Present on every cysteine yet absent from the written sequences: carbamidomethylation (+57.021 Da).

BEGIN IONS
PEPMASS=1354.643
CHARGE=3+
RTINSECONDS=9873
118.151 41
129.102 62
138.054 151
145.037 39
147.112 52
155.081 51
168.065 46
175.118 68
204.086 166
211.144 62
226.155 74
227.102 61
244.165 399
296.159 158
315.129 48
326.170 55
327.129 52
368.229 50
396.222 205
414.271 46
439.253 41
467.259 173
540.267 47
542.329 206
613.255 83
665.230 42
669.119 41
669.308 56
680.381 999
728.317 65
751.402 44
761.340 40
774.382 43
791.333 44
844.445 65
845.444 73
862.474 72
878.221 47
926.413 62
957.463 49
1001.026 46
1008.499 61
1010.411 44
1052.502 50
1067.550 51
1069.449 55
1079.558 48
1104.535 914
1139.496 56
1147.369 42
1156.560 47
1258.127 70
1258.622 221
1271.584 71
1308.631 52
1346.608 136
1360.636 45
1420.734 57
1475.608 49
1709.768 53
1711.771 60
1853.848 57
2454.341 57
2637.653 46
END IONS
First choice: ASN(deam)SLISGLSQDEEDPPLPPTPMNSLVDECPLDQGLPK - 55%
Peak assignments: 147.11 y1, 244.17 y2, 414.27 y4, 542.33 y5, 1156.56 y10, 1271.58 y11, 1104.54 y20^2, 1258.13 y23^2, 844.45 b9, 129.10 y1-H2O, 226.16 y2-H2O, 296.16 int PPT, 326.17 int PLD, 396.22 int QGLP

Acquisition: The specimen is from Homo sapiens. Sample details: method: strong cation exchange fractionation; extract: strong cation exchange peptide fraction; fraction: SCX fraction 3. The proteins had been digested by trypsin. Fragment ions were generated by HCD.